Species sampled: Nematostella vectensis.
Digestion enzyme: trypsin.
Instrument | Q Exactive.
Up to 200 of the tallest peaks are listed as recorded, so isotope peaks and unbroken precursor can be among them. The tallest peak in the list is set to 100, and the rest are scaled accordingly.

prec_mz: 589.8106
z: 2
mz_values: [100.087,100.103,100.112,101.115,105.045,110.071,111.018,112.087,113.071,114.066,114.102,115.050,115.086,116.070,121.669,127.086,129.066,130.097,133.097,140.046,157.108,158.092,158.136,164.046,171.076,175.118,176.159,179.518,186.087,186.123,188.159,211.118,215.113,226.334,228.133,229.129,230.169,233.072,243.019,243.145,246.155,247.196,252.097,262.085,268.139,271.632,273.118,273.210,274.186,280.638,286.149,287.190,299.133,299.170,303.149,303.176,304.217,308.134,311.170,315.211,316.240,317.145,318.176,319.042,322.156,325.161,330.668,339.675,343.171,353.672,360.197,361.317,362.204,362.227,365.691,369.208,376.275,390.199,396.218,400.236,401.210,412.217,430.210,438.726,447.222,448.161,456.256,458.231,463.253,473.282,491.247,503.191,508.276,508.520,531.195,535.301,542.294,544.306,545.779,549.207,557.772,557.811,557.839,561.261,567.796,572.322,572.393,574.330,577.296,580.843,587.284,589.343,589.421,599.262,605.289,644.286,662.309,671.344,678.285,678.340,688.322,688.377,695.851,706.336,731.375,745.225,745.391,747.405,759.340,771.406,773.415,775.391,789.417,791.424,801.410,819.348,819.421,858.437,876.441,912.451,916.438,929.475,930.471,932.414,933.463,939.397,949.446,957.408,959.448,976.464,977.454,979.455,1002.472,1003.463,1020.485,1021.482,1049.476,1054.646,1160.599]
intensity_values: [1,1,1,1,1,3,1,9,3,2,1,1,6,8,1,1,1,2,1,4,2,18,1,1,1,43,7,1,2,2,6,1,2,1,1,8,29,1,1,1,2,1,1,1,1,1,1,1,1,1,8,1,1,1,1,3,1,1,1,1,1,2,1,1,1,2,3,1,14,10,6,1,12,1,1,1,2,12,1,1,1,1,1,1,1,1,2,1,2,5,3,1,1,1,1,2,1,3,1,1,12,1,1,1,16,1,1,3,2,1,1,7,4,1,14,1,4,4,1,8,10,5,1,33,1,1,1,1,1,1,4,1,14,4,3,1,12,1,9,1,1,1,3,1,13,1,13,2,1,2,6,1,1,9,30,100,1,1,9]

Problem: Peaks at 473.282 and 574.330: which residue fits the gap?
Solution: Subtraction gives 101.048, which matches the residue mass of threonine (T) (101.048).

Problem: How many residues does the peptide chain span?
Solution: It contains 9 residues.

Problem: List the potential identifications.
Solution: (tmt)-C(cam)TNTIGGAR
Confidence: near certain, 99%
Competing matches: n/a

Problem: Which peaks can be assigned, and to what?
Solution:
112.09 immonium R-NH3
115.05 GG internal
129.07 GA internal
157.11 y1-H2O
158.09 y1-NH3
175.12 y1
186.09 GGA internal
228.13 IGG internal
229.13 y2-NH3
230.17 cleaved tag
246.16 y2
286.15 y3-NH3
299.13 TNT-H2O internal
299.17 IGGA internal
303.18 y3
317.15 TNT internal
343.17 y4-NH3
360.20 y4
362.20 a1
390.20 b1
456.26 y5-NH3
463.25 a2
473.28 y5
491.25 b2
574.33 y6
577.30 a3
587.28 b3-H2O
605.29 b3
671.34 y7-NH3
678.34 a4
688.32 b4-H2O
688.38 y7
706.34 b4
771.41 y8-H2O
789.42 y8
791.42 a5
801.41 b5-H2O
819.42 b5
858.44 b6-H2O
876.44 b6
916.44 b7-NH3
933.46 b7

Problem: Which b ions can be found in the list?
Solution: b1, b2, b3, b4, b5, b6 and b7.